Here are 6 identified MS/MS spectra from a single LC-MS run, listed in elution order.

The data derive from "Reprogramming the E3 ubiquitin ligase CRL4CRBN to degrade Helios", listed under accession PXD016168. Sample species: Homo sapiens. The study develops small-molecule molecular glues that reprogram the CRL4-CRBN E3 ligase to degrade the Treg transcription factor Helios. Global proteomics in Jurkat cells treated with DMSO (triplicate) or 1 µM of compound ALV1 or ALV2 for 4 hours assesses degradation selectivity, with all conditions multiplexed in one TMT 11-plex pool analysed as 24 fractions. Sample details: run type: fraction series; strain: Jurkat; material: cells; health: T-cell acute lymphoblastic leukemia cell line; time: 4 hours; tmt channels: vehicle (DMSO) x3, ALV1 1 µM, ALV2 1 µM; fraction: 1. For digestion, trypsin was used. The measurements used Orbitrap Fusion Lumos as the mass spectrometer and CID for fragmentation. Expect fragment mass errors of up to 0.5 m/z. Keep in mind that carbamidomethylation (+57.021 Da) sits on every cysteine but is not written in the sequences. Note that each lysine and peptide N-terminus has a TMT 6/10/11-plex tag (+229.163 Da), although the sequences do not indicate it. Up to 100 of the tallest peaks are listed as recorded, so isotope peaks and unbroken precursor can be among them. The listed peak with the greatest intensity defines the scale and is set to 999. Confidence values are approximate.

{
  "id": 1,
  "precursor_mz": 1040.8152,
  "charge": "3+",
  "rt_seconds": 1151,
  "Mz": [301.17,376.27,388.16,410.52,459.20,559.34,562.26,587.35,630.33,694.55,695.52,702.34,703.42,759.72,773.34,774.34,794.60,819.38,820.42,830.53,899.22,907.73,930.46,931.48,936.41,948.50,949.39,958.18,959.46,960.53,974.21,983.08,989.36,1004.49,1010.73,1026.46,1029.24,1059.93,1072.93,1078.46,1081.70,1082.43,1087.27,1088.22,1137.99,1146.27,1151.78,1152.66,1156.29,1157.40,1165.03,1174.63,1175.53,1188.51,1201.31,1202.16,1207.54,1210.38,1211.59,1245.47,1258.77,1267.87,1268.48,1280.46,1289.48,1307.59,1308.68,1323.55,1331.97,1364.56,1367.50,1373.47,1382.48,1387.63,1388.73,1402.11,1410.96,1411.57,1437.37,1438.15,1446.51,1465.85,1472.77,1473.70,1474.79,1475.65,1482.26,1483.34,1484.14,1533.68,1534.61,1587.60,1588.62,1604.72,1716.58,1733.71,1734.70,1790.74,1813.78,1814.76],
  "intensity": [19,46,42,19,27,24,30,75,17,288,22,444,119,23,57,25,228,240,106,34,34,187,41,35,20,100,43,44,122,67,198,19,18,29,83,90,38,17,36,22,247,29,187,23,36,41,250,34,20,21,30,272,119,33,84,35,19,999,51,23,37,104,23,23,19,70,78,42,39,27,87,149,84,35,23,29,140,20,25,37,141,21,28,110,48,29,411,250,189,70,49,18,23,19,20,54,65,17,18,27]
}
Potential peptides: {"ASAQDAGESCTPEAEGRPEEPCGEK": 0.99}
Precursor neutral mass: 3119.424 Da
Peak assignments: 301.17 is b1, 376.27 is y1, 388.16 is b2, 459.20 is b3, 559.34 is a4, 562.26 is y3, 587.35 is b4, 694.55 is y10(2+), 702.34 is b5, 703.42 is b5+i, 773.34 is b6, 774.34 is b6+i, 794.60 is y12(2+), 819.38 is y5, 820.42 is y5+i, 830.53 is b7, 907.73 is y14(2+), 930.46 is y6-18, 948.50 is y6, 949.39 is y6+i, 958.18 is y15(2+), 959.46 is b8, 960.53 is b8+i, 974.21 is b17(2+), 1081.70 is y17(2+), 1087.27 is b19(2+), 1151.78 is b20(2+), 1174.63 is y8 or y19(2+), 1188.51 is b10-18, 1210.38 is y20(2+), 1267.87 is y21(2+), 1307.59 is b11, 1308.68 is b23(2+), 1367.50 is y23(2+), 1373.47 is b24(2+), 1410.96 is y24(2+), 1533.68 is b13, 1534.61 is b13+i, 1604.72 is b14, 1733.71 is b15, 1734.70 is b15+i, 1790.74 is b16, 1813.78 is y14

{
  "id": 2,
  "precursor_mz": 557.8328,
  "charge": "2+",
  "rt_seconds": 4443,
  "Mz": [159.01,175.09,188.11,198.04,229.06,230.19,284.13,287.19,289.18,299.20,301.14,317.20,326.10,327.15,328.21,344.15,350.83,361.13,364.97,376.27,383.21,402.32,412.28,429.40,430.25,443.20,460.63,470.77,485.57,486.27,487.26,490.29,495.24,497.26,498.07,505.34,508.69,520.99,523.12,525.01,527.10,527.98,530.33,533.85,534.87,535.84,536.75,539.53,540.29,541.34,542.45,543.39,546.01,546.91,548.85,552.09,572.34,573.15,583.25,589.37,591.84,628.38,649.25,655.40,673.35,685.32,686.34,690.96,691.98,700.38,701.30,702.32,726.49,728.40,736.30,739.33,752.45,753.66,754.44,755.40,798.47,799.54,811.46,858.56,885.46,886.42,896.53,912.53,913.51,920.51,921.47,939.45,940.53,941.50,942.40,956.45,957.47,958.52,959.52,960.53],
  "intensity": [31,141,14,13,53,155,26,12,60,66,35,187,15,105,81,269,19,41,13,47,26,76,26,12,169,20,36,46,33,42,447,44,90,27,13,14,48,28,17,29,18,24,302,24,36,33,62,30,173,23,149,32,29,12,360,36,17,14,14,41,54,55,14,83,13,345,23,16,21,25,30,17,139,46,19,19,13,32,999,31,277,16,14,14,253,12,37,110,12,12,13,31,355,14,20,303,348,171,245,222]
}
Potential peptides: {"SLGAPVWR": 0.99}
Precursor neutral mass: 1113.651 Da
Peak assignments: 159.01 is W immonium, 175.09 is y1, 289.18 is a1, 317.20 is b1, 344.15 is y2-17, 361.13 is y2, 402.32 is a2, 412.28 is b2-18, 430.25 is b2, 443.20 is y3-17, 487.26 is b3, 540.29 is b4-18 or y4-17, 548.85 is precursor-18(2+), 628.38 is y5, 655.40 is b5, 685.32 is y6, 686.34 is y6+i, 726.49 is a6, 754.44 is b6, 755.40 is b6+i, 798.47 is y7, 799.54 is y7+i, 912.53 is a7, 940.53 is b7, 941.50 is b7+i

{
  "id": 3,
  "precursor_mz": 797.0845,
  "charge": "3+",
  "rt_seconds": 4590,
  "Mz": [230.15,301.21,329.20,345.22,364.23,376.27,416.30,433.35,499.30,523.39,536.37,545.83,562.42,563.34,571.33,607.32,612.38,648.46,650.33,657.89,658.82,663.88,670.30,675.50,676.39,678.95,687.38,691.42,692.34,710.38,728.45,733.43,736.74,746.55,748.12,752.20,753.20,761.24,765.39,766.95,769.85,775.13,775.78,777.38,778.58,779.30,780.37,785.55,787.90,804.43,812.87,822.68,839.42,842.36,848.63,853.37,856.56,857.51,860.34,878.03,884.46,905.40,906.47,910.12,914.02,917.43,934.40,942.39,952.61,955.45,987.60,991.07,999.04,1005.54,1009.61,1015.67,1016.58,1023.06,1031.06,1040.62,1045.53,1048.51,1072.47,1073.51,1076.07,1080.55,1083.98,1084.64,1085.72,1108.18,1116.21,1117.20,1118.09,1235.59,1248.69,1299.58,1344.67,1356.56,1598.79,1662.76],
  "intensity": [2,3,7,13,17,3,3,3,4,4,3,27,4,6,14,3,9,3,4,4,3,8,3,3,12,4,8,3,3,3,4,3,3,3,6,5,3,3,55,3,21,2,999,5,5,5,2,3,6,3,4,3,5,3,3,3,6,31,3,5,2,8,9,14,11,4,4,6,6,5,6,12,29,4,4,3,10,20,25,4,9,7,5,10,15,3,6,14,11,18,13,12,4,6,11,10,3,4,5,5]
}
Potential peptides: {"VSM[Oxidation]LPSGVGPEYAERPEVAR": 0.99}
Precursor neutral mass: 2388.232 Da
Peak assignments: 545.83 is y9(2+), 765.39 is y14(2+), 857.51 is y16(2+), 1023.06 is b17(2+), 1031.06 is y19(2+)

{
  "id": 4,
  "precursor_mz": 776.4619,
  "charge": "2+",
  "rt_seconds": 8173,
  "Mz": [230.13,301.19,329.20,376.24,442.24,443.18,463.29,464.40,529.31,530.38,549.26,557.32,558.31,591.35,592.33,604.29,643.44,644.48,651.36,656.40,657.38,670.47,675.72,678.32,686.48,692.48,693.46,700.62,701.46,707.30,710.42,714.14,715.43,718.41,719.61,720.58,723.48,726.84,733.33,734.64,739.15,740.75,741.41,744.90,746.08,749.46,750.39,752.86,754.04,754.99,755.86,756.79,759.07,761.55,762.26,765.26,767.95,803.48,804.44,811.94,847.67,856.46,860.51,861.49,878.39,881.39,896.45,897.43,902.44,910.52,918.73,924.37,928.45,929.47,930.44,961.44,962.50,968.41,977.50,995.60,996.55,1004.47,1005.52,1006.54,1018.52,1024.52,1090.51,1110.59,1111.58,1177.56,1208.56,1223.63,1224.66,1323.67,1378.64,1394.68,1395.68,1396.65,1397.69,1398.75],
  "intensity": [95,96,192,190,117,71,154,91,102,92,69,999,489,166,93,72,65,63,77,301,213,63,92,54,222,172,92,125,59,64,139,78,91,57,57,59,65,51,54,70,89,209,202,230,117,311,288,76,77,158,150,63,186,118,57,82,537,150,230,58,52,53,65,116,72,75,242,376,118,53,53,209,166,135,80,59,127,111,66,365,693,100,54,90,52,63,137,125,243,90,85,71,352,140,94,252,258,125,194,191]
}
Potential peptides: {"VLDVFGTGASK": 0.99}
Precursor neutral mass: 1550.909 Da
Peak assignments: 301.19 is a1, 329.20 is b1, 376.24 is y1, 442.24 is b2, 463.29 is y2, 529.31 is a3, 557.32 is b3, 558.31 is b3+i, 591.35 is y4, 656.40 is b4, 692.48 is y5, 693.46 is y5+i, 749.46 is y6, 803.48 is b5, 860.51 is b6, 878.39 is y7-18, 896.45 is y7, 961.44 is b7, 977.50 is y8-18, 995.60 is y8, 1018.52 is b8, 1110.59 is y9, 1223.63 is y10

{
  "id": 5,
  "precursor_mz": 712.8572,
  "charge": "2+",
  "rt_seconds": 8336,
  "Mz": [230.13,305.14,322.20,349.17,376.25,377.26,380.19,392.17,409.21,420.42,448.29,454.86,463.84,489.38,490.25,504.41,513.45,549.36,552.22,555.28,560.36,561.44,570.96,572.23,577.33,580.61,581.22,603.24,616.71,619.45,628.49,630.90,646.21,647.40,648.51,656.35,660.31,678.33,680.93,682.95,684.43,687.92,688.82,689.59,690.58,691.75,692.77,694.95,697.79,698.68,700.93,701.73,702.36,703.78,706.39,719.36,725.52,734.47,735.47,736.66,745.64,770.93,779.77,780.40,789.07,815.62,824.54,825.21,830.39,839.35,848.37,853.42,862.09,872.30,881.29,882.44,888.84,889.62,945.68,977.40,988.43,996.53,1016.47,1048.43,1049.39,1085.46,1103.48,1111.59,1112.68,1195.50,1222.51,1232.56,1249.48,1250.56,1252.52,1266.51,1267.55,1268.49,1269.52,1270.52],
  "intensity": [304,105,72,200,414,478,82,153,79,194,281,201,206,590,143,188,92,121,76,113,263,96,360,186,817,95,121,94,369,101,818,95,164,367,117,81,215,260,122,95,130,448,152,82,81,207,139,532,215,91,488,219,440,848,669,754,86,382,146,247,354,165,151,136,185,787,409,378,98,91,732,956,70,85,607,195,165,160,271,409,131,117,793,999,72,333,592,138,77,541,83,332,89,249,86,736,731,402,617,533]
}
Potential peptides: {"FAEEFYSFR": 0.99}
Precursor neutral mass: 1423.700 Da
Peak assignments: 305.14 is y2-17, 322.20 is y2, 349.17 is a1, 377.26 is b1, 392.17 is y3-17, 409.21 is y3, 448.29 is b2, 489.38 is y7(2+), 549.36 is a3, 555.28 is y4-17, 572.23 is y4, 577.33 is b3, 678.33 is a4, 703.78 is precursor-18(2+), 706.39 is b4, 719.36 is y5, 830.39 is y6-18, 848.37 is y6, 853.42 is b5, 977.40 is y7, 1016.47 is b6, 1048.43 is y8, 1049.39 is y8+i, 1085.46 is b7-18, 1103.48 is b7, 1232.56 is b8-18, 1250.56 is b8

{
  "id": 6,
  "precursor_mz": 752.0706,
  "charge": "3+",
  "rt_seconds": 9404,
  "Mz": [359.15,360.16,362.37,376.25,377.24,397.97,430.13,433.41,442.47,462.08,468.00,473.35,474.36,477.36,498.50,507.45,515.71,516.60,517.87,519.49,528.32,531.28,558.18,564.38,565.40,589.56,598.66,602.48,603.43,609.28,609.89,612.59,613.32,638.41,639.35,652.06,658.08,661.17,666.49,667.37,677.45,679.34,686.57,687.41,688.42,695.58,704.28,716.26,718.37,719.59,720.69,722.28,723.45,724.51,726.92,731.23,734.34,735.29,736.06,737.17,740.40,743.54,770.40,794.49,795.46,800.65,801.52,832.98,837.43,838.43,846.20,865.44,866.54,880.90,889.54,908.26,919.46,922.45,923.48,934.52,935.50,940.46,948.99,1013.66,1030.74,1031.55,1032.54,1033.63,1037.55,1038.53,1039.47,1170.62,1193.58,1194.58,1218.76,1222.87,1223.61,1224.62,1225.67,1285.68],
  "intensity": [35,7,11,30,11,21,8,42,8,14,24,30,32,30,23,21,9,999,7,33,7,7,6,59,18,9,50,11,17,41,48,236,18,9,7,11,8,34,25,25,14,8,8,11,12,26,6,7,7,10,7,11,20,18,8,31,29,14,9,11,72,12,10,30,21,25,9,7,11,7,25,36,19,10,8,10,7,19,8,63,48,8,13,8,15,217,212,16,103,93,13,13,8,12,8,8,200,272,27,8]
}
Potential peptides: {"EPPLGAAGDWPPCLSTK": 0.99}
Precursor neutral mass: 2253.190 Da
Peak assignments: 359.15 is b1, 360.16 is b1+i, 376.25 is y1, 377.24 is y1+i, 477.36 is y2, 516.60 is y7(2+), 519.49 is b9(2+), 564.38 is y3, 565.40 is y3+i, 609.28 is y8(2+), 612.59 is b10(2+), 666.49 is b4, 695.58 is y10(2+), 723.45 is b5, 794.49 is b6, 865.44 is b7, 866.54 is b7+i, 934.52 is y6, 935.50 is y6+i, 1031.55 is y7, 1037.55 is b9, 1223.61 is b10